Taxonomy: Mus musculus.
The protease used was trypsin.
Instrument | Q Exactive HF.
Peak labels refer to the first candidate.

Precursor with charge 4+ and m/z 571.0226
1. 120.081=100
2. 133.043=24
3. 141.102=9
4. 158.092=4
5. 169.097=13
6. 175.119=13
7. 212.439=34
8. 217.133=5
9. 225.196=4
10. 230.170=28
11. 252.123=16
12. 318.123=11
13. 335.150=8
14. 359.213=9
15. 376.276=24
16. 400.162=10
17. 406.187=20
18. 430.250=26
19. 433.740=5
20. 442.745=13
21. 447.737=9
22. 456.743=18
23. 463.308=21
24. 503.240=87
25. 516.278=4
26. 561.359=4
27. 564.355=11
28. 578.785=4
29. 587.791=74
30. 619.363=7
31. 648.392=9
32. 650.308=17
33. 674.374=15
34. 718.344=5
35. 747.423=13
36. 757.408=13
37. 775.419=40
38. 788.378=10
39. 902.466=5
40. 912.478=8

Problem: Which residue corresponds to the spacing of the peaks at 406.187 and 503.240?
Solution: Gap: 97.053 | Match: proline (P) | Residue mass: 97.053

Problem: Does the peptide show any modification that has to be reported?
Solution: Yes, it has a TMT 6/10/11-plex tag on the N-terminus, carbamidomethylation on C11 and carbamidomethylation on C16.

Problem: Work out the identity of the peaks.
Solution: 175.119 (y1) | 335.150 (y2) | 406.187 (y3) | 503.240 (y4) | 252.123 (y4++) | 650.308 (y5) | 359.213 (b1) | 430.250 (b2) | 674.374 (b4) | 775.419 (b5) | 912.478 (b6) | 456.743 (b6++) | 587.791 (b8++) | 158.092 (y1-NH3) | 318.123 (y2-NH3) | 757.408 (b5-H2O) | 447.737 (b6-H2O++) | 578.785 (b8-H2O++) | 747.423 (a5) | 141.102 (int. AP-CO) | 169.097 (int. AP) | 400.162 (int. HFD) | 120.081 (imm(F)) | 133.043 (imm(C(cam))) | 230.170 (intact tag)

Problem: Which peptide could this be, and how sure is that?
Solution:
* [TMT6plex]-EAPFTHFDPSC[Carbamidomethyl]LFPAC[Carbamidomethyl]R (secure, 99%)

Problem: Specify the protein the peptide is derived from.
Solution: Carbonic anhydrase 3 (Ca3, P16015), residues 172 to 188.